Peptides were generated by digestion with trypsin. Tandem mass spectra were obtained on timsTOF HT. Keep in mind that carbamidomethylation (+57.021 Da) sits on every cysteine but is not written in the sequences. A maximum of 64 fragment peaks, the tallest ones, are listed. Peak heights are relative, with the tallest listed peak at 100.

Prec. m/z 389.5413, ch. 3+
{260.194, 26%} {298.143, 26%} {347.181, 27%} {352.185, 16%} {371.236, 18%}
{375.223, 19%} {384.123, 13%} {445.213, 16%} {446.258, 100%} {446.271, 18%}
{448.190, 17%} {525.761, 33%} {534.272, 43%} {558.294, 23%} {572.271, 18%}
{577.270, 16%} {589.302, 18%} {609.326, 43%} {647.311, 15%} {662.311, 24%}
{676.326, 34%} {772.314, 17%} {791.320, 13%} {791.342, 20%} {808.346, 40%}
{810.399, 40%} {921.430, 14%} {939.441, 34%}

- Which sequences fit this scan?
  VKENSYADIK
P(correct): 99%

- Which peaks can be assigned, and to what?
  - 260.194: y2+
- 375.223: y3+
- 445.213: b8-H2O++
- 446.258: y4+
- 525.761: y9-NH3++
- 534.272: y9++
- 558.294: b5+
- 609.326: y5+
- 810.399: y7+
- 921.430: y8-H2O+
- 939.441: y8+

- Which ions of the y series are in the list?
  y2, y3, y4, y5, y7, y8 and y9.

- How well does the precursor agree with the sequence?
  That is an error of +3.6 ppm, since the calculated m/z is 389.5399.

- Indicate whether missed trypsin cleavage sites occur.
  1, on the C-terminal side of K2.